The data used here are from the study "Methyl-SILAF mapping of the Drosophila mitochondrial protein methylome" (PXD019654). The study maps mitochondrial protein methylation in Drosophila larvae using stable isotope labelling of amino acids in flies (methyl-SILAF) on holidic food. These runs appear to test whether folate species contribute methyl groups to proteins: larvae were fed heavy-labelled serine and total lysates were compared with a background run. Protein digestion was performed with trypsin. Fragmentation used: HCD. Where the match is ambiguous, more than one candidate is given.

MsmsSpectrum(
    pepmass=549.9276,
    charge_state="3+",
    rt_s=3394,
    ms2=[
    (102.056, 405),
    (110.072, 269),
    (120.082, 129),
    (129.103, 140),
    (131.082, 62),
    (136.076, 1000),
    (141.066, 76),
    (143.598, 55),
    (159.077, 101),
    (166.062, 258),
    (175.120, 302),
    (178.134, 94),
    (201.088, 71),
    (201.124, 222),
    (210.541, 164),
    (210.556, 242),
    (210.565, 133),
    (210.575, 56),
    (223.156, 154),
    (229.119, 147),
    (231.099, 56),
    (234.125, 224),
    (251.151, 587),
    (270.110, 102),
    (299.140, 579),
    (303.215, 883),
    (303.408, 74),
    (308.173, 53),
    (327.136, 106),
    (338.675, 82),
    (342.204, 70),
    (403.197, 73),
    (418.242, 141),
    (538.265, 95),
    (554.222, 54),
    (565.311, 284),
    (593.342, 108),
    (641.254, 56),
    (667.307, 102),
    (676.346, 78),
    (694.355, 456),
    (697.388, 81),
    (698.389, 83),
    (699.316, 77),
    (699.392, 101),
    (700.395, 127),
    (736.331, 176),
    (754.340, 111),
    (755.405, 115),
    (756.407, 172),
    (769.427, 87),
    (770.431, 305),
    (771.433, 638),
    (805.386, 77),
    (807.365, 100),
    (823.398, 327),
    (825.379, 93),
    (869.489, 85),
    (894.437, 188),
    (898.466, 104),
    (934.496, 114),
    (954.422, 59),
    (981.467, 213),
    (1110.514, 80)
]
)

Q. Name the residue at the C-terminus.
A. Arginine (R)

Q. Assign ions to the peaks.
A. 102.06 -> immonium E | 110.07 -> immonium H | 120.08 -> immonium F | 131.08 -> int. GT-CO | 141.07 -> int. GT-H2O | 143.60 -> y2-NH3++ | 159.08 -> int. GT | 175.12 -> y1 | 201.09 -> int. AE | 223.16 -> a2 | 231.10 -> int. TE | 251.15 -> b2 | 303.22 -> y2 | 308.17 -> b3 | 338.68 -> y5-H2O++ | 403.20 -> y6-H2O++ | 418.24 -> y3 | 538.27 -> b5 | 565.31 -> y4 | 667.31 -> b6 | 676.35 -> y5-H2O | 694.36 -> y5 | 699.32 -> y12++ | 736.33 -> b7-H2O | 754.34 -> b7 | 805.39 -> y6-H2O | 807.37 -> b8-H2O | 823.40 -> y6 | 825.38 -> b8 | 894.44 -> y7 | 954.42 -> b9 | 981.47 -> y8 | 1110.51 -> y9

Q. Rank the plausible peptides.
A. LHGTEESAEEFDKR
Estimated confidence: 0.99

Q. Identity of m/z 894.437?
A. The ion observed at m/z 894.437 is y7. It represents the last 7 residues (AEEFDKR), charge 1+.

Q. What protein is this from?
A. Cytochrome c oxidase subunit 5A, mitochondrial (COX5A, Q94514), residues 30 to 43.